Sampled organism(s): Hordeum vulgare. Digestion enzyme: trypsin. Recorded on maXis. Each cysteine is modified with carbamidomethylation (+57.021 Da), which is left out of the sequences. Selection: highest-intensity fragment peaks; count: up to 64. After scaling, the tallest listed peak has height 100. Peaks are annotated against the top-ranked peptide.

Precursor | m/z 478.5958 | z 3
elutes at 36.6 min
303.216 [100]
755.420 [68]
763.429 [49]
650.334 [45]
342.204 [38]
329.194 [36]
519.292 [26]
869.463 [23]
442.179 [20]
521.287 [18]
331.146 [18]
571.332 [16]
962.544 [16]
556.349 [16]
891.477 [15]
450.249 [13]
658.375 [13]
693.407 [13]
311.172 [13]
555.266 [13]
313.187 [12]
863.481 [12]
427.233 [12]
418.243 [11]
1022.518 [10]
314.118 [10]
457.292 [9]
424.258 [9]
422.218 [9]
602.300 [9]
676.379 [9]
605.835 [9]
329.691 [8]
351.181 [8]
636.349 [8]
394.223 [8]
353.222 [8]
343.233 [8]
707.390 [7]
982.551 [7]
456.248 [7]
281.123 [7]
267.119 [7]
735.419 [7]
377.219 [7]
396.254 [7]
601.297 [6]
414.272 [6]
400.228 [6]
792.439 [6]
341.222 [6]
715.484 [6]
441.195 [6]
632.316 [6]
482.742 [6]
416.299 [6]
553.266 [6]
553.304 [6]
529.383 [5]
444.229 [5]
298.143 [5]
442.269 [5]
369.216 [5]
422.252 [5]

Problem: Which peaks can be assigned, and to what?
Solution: 303.216 -> y2 +KR; 418.243 -> y3 +D; 519.292 -> y4 +T; 650.334 -> y5 +M; 891.477 -> y7 +QL; 1022.518 -> y8 +M; 341.222 -> b3 +VLQ; 632.316 -> y5-H2O; 602.300 -> y10-H2O²⁺; 313.187 -> internal-LQA; 331.146 -> internal-QAM; 444.229 -> internal-LQAM

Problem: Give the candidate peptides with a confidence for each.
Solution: VLQAMQLMTDKR
Certainty: secure
Other candidates: none in contention

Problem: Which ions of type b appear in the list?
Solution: b3.

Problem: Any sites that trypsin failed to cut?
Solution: Count: 1. Location: after K11.